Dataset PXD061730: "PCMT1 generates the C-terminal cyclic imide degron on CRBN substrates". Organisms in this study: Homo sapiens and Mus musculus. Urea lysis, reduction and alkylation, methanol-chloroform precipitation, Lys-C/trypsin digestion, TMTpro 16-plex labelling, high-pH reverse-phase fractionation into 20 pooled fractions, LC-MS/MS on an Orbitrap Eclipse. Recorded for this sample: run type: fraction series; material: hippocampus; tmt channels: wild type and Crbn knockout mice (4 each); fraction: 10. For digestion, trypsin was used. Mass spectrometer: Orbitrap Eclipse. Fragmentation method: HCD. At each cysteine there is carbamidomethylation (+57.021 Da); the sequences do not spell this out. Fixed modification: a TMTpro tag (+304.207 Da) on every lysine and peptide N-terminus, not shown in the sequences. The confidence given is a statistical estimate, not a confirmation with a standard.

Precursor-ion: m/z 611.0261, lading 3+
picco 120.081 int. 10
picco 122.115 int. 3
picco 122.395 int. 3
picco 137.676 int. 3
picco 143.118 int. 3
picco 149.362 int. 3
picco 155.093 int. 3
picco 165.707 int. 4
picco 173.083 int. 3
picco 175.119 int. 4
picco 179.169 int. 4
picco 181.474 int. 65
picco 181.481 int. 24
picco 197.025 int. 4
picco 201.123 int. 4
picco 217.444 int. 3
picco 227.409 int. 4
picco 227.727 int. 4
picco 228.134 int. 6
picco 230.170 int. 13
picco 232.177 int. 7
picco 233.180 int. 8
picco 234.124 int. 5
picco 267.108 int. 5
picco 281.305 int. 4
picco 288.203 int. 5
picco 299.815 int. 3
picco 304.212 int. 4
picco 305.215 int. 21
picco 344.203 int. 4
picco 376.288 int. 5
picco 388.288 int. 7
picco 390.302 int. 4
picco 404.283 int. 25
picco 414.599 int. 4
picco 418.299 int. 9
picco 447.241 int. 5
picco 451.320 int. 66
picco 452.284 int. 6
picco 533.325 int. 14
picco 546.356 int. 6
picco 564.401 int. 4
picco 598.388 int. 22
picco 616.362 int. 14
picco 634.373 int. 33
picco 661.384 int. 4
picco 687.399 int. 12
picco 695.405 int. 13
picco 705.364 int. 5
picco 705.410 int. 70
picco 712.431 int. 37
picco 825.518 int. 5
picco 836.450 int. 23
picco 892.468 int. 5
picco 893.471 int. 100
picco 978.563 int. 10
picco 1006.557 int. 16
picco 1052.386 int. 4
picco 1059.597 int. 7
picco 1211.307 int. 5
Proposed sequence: VETAMGLLNFK
Est. probability: 0.99
Mods: only the fixed ones
Chemical formula: C71[13C]14H141N15[15N]4O22S
Precursor error: -0.3 ppm
Intensity explained: 65%
Measured neutral mass: 1830.056 Da
Residues whose order the peaks leave open: none
Peak identities:
893.47 → b6
705.41 → b4
451.32 → y1
712.43 → y3
634.37 → b3
404.28 → b1
836.45 → b5
598.39 → y2
305.22 → intact tag
1006.56 → b7
533.33 → b2
616.36 → b3-18
695.41 → y3-17
687.40 → b4-18
120.08 → imm F
978.56 → a7
228.13 → int. LN
825.52 → y4
376.29 → a1